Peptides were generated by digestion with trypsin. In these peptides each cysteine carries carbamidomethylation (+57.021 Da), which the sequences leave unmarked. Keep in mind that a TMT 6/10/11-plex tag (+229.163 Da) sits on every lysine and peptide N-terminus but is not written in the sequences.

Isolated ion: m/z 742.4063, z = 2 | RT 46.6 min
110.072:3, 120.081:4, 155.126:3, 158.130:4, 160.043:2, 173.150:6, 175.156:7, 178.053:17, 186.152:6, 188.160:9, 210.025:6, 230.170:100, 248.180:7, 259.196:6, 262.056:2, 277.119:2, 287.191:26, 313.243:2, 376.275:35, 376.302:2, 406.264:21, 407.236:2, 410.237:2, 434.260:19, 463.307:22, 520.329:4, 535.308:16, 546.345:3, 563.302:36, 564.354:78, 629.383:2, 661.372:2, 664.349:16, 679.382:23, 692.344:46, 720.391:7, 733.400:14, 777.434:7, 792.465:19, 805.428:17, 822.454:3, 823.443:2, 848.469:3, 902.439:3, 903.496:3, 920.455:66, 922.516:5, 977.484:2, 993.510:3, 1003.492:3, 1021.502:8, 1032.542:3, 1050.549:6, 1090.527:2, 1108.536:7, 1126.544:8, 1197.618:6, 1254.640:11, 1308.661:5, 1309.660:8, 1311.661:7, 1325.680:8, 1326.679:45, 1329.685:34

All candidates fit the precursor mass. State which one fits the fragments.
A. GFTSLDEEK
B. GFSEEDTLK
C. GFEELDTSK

Option C.

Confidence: firm
Annotated peaks: imm F (120.081) | whole tag (230.170) | a1 (259.196) | internal-FE (277.119) | b1 (287.191) | y1 (376.275) | a2 (406.264) | b2 (434.260) | y2 (463.307) | a3 (535.308) | y3-H2O (546.345) | b3 (563.302) | y3 (564.354) | y4-H2O (661.372) | a4 (664.349) | y4 (679.382) | b4 (692.344) | precursor-H2O++ (733.400) | a5 (777.434) | y5 (792.465) | b5 (805.428) | b6-H2O (902.439) | y6-H2O (903.496) | b6 (920.455) | a7 (993.510) | b7-H2O (1003.492) | b7 (1021.502) | y7-H2O (1032.542) | y7 (1050.549) | b8-H2O (1090.527) | b8 (1108.536) | y8 (1197.618)